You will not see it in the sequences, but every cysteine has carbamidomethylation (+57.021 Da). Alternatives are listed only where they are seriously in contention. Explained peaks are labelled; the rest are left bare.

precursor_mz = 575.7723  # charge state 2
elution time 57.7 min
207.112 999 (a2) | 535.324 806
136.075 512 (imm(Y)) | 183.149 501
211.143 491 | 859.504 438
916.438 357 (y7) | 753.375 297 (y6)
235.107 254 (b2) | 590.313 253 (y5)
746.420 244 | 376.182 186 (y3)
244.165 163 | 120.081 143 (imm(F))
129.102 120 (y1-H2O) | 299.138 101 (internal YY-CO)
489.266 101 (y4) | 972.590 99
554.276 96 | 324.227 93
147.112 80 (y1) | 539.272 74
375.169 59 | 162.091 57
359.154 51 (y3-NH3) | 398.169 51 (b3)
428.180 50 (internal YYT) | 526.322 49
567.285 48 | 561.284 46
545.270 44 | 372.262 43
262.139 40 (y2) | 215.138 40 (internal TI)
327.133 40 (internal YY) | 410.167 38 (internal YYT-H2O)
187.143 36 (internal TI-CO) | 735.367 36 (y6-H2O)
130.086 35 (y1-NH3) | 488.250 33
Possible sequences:
1. SFYYTINDK	0.99
Mods: none
Elemental formula: C54H75N11O17
Monoisotopic mass: 1149.5342 Da
Mass error: -3.6 ppm
Explained intensity: 53%
Bonds covered: 7 of 8
From protein: Large ribosomal subunit protein bL32c (rpl32, P12196)
Organism: Marchantia polymorpha
Neutral mass: 1149.530 Da
Residues whose order the peaks leave open: S1-F2

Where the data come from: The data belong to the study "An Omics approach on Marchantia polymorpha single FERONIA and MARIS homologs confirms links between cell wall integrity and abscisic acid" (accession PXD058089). The biological source of the sample is Marchantia polymorpha. Recorded for this sample: run type: fraction series; material: thallus with rhizoids; pooled conditions: Tak-1, Tak-2, Mpfer-1, Mpmri-1; extract: strong cation exchange fractionation; fraction: SCX fraction 5. The proteins underwent trypsin digestion. How were the spectra acquired? On Q Exactive Plus, using HCD.